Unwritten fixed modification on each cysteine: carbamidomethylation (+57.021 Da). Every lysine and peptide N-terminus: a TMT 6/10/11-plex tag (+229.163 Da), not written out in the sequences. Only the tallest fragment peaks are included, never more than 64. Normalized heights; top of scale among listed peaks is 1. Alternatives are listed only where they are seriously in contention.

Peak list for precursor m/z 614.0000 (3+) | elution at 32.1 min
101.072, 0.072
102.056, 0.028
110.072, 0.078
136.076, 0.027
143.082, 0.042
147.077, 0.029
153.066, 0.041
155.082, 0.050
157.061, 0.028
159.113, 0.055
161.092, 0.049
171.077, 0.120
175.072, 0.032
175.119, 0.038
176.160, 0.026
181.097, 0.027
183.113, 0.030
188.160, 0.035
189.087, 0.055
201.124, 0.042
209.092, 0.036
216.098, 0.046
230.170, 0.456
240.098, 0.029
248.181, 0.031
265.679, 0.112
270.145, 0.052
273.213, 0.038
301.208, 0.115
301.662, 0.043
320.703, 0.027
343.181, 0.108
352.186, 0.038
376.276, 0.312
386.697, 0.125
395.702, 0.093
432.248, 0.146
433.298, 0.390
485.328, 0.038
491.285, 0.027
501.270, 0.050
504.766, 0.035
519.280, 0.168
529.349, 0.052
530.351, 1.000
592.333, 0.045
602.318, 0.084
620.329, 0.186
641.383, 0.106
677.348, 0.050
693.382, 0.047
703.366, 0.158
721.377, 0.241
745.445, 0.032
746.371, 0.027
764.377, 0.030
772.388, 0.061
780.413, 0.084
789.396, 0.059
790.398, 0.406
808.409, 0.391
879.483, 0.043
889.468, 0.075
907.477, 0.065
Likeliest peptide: AMSTTSVTSSQPGK, probable
Modified residues: only the fixed ones
Elemental formula: C71[13C]8H136N18[15N]2O27S
Intensity explained: 80%
Bonds covered: 11 of 13
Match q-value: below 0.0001
Source protein: Drebrin-like protein (Dbnl, Q62418)
Location: 275-288
Peaks accounted for: {"376.276": "y1", "433.298": "y2", "530.351": "y3", "265.679": "y3++", "745.445": "y5", "301.208": "b1", "432.248": "b2", "519.280": "b3", "620.329": "b4", "721.377": "b5", "808.409": "b6", "907.477": "b7", "641.383": "y4-NH3", "501.270": "b3-H2O", "602.318": "b4-H2O", "703.366": "b5-H2O", "790.398": "b6-H2O", "889.468": "b7-H2O", "273.213": "a1", "491.285": "a3", "592.333": "a4", "693.382": "a5", "780.413": "a6", "879.483": "a7", "147.077": "int SS-CO", "155.082": "int PG", "157.061": "int SS-H2O", "161.092": "int ST-CO", "171.077": "int ST-H2O", "175.072": "int SS", "183.113": "int VT-H2O", "189.087": "int ST", "201.124": "int VT", "216.098": "int SQ", "101.072": "imm(Q)", "230.170": "tag ion"}

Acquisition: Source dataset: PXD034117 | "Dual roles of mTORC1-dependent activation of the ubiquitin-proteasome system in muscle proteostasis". organism=Mus musculus. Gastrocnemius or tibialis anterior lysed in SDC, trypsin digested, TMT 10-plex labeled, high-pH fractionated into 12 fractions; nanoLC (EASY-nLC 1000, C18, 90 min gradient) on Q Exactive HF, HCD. Sample conditions: material: skeletal muscle. Digestion was done with trypsin. Run on Q Exactive HF.